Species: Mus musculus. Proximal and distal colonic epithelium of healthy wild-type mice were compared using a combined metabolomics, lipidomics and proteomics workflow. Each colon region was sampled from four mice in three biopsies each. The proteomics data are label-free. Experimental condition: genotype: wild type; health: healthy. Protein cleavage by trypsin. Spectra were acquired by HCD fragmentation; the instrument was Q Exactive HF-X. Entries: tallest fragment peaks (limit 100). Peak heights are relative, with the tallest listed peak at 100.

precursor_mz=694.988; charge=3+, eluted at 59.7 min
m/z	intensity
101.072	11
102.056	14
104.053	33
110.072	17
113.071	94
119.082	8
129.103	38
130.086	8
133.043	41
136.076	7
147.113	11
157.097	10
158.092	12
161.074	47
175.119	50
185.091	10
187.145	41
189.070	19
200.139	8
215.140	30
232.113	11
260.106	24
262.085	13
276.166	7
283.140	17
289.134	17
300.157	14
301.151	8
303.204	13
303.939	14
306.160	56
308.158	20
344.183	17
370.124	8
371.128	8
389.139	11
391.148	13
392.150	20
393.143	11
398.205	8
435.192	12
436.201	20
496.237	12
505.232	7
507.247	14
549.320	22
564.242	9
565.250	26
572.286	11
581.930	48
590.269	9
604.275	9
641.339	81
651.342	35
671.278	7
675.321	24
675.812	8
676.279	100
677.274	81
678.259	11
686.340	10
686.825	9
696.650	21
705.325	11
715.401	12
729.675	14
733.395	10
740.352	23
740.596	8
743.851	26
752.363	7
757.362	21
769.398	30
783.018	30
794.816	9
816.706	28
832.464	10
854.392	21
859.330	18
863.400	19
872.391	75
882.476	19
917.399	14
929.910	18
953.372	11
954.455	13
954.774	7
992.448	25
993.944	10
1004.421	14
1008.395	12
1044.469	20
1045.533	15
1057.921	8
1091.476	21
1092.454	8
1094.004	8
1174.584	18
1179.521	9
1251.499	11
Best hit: IHAVGAPSVC[Carbamidomethyl]SSC[Carbamidomethyl]GQSFYR
Chance of being right: 99%
PTMs: carbamidomethylation on C10 and carbamidomethylation on C13 | Chemical formula: C88H135N27O28S2 | Theoretical neutral mass: 2081.9411 Da | Backbone bonds with an ion: 9 of 18 | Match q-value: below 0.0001 | From protein: Zinc finger protein 787 (Znf787, Q8BIF9) | Protein positions: 338-356 | Taxon: Mus musculus | Neutral mass: 2081.942 Da | Order taken from the database: I1-A6, P7-S8, G14-Q15, S16-Y18
Peaks accounted for: 872.391 [y16-H2O^2], 175.119 [y1], 133.043 [imm. C(cam)], 549.320 [b6], 1091.476 [y9], 757.362 [y6], 110.072 [imm. H], 1004.421 [y8], 917.399 [y7], 158.092 [y1-NH3], 715.401 [b8-H2O], 572.286 [y4], 101.072 [imm. Q], 1251.499 [y10], 832.464 [b9], 733.395 [b8], 794.816 [y14-NH3^2], 136.076 [imm. Y]
Another precursor seems to contribute: TIEYLQPNPASR/2 at m/z 694.86, with 215.140 [b2], 344.183 [b3], 507.247 [b4], 641.339 [y6], 769.398 [y7], 1174.584 [y10]